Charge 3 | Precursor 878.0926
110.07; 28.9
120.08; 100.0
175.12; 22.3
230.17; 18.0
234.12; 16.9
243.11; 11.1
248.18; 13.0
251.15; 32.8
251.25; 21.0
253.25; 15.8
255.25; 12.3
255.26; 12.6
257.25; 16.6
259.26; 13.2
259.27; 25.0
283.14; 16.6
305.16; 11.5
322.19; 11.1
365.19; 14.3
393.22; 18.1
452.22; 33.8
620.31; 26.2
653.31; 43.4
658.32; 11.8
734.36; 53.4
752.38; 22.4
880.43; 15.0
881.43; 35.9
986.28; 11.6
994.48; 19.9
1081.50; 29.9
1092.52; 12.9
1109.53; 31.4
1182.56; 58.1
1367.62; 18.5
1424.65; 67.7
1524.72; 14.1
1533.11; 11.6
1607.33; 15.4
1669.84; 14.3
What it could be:
* LHGGSPANFLDVGGGATSNQVMEAFR: 0.99
Mods: none
Formula: C113H174N34O37S
Calculated mass: 2631.2500 Da
Bond coverage: 18 of 25
Protein match: Succinate--CoA ligase [ADP-forming] subunit beta, mitochondrial (MGAL_10B061959, A0A8B6DSZ3)
Location: 357-382
Neutral mass: 2631.256 Da
Order not shown by the fragments: L1-H2, P6-A7, L10-D11, G14-A16, M22-E23
Ion assignments:
110.07; 28.9 imm(H)
120.08; 100.0 imm(F)
175.12; 22.3 y1
230.17; 18.0 unassigned
234.12; 16.9 unassigned
243.11; 11.1 internal NQ
248.18; 13.0 unassigned
251.15; 32.8 b2
251.25; 21.0 unassigned
253.25; 15.8 unassigned
255.25; 12.3 unassigned
255.26; 12.6 unassigned
257.25; 16.6 unassigned
259.26; 13.2 unassigned
259.27; 25.0 unassigned
283.14; 16.6 internal PAN
305.16; 11.5 y2-NH3
322.19; 11.1 y2
365.19; 14.3 b4
393.22; 18.1 y3
452.22; 33.8 b5
620.31; 26.2 b7
653.31; 43.4 y5
658.32; 11.8 internal PANFLD
734.36; 53.4 b8
752.38; 22.4 y6
880.43; 15.0 y7
881.43; 35.9 b9
986.28; 11.6 unassigned
994.48; 19.9 y8
1081.50; 29.9 y9
1092.52; 12.9 b11-NH3
1109.53; 31.4 b11
1182.56; 58.1 y10
1367.62; 18.5 y13
1424.65; 67.7 y14
1524.72; 14.1 unassigned
1533.11; 11.6 unassigned
1607.33; 15.4 unassigned
1669.84; 14.3 unassigned

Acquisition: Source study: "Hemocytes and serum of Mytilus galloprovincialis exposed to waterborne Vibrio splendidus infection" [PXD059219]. Origin (species): Mytilus galloprovincialis. The peptides result from digestion with trypsin. Mass spectrometer: LTQ Orbitrap Elite.